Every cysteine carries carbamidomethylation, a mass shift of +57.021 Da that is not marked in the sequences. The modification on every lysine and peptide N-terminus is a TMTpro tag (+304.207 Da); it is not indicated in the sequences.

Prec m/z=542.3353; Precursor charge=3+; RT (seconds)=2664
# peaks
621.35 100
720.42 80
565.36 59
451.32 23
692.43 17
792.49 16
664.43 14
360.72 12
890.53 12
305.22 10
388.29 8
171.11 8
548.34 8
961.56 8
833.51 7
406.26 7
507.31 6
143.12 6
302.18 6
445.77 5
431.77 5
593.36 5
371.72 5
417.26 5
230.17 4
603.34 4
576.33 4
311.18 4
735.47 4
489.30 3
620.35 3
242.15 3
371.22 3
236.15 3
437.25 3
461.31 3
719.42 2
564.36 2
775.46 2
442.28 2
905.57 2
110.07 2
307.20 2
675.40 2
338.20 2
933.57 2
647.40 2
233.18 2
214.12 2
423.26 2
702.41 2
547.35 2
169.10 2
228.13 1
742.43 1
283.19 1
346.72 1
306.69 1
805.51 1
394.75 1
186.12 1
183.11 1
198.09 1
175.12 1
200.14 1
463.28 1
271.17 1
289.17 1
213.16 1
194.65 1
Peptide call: TTNVLGAVNK
Confidence: almost certain
Modifications: only the fixed ones | Formula: C59[13C]14H127N15[15N]4O21 | Error: +2.2 ppm | Backbone bonds with an ion: 9 of 9 | Source protein: Sister chromatid cohesion protein PDS5 homolog B (PDS5B, Q9NTI5) | Species: Homo sapiens
Interpreted peaks: 143.12 is int(LG-CO), 171.11 is int(LG), 186.12 is int(NV-CO), 213.16 is int(VL), 214.12 is int(NV), 228.13 is int(GAV), 242.15 is int(LGA), 283.19 is y2++, 305.22 is whole tag, 406.26 is b1, 451.32 is y1, 489.30 is b2-H2O, 507.31 is b2, 547.35 is y2-H2O, 548.34 is y2-NH3, 565.36 is y2, 593.36 is a3, 603.34 is b3-H2O, 621.35 is b3, 647.40 is y3-NH3, 664.43 is y3, 692.43 is a4, 702.41 is b4-H2O, 720.42 is b4, 735.47 is y4, 775.46 is y5-NH3, 792.49 is y5, 805.51 is a5, 833.51 is b5, 890.53 is b6, 905.57 is y6, 933.57 is a7, 961.56 is b7

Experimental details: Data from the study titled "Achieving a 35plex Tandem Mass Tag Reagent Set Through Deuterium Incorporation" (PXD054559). Sample organism: Homo sapiens. Recorded for this sample: material: cells. Cleavage enzyme: trypsin. Tandem mass spectra were obtained by HCD.